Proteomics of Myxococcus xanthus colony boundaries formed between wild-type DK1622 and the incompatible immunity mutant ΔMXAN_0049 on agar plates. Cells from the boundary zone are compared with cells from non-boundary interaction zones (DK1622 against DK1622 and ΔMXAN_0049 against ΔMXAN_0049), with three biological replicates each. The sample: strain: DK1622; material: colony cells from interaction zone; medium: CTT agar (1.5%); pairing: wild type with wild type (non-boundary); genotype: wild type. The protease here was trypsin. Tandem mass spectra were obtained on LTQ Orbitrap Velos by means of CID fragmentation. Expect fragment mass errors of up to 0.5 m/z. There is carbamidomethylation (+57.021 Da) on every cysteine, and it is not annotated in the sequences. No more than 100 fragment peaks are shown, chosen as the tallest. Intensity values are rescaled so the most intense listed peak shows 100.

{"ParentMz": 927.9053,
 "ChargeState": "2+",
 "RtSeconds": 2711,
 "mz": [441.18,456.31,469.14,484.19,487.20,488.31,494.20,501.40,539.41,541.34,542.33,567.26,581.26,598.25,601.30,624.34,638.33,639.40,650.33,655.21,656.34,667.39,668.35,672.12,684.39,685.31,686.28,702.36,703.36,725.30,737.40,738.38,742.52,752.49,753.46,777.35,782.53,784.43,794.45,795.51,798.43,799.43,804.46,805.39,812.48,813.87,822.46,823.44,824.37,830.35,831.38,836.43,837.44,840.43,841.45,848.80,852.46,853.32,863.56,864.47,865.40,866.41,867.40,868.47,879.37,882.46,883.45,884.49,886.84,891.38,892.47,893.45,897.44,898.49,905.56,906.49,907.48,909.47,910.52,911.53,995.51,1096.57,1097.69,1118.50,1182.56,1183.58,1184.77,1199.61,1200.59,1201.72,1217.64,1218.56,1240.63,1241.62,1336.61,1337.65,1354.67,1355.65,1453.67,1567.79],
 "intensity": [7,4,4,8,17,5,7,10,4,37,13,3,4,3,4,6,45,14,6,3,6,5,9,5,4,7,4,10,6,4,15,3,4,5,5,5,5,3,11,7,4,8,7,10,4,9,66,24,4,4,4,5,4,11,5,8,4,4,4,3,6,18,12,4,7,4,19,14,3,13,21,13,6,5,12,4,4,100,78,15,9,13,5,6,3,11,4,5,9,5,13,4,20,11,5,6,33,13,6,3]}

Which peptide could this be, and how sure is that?
SAENVNGSTEEVGSSMEK (prob. 99%)

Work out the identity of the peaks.
m/z 494.20: y4
m/z 581.26: y5
m/z 638.33: y6
m/z 737.40: y7
m/z 866.41: y8
m/z 995.51: y9
m/z 1096.57: y10
m/z 1183.58: y11
m/z 1240.63: y12
m/z 1354.67: y13
m/z 1453.67: y14
m/z 1567.79: y15
m/z 784.43: y15^2
m/z 501.40: b5
m/z 1118.50: b11
m/z 1217.64: b12
m/z 1336.61: y13-H2O
m/z 1337.65: y13-NH3
m/z 484.19: b5-NH3
m/z 598.25: b6-NH3
m/z 742.52: b8-NH3
m/z 1199.61: b12-H2O
m/z 1200.59: b12-NH3
m/z 639.40: y6 iso1
m/z 738.38: y7 iso1
m/z 867.40: y8 iso1
m/z 1097.69: y10 iso1
m/z 1184.77: y11 iso1
m/z 1201.72: b12-NH3 iso1
m/z 1218.56: b12 iso1
m/z 1241.62: y12 iso1
m/z 1355.65: y13 iso1

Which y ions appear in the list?
y4, y5, y6, y7, y8, y9, y10, y11, y12, y13, y14 and y15.

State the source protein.
Methyl-accepting chemotaxis protein DifA (difA, Q1CXR0), residues 125 to 142.

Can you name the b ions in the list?
b5, b11 and b12.